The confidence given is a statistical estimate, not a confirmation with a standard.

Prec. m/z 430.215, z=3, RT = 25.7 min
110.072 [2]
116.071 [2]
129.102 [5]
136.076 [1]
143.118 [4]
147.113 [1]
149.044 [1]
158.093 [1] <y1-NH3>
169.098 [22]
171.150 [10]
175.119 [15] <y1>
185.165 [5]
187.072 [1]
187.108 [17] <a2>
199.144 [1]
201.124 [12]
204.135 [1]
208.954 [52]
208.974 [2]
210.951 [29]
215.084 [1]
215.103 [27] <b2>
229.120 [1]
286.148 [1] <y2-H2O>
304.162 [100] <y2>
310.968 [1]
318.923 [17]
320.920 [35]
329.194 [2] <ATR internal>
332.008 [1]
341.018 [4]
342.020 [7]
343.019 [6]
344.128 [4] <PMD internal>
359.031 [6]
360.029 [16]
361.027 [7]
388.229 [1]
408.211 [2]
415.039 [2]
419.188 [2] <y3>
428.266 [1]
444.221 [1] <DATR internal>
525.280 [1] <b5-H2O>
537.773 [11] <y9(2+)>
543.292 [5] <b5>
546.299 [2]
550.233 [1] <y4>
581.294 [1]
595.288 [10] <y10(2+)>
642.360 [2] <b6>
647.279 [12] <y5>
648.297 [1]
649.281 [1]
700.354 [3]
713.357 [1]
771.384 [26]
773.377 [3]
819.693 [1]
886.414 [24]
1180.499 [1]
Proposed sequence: VDATRVPMDER, probability 0.99
Modified residues: none; Theoretical neutral mass: 1287.6241 Da; Bond coverage: 8 of 10

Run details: The sample comes from Homo sapiens. Digestion was done with trypsin. Fragmentation = HCD.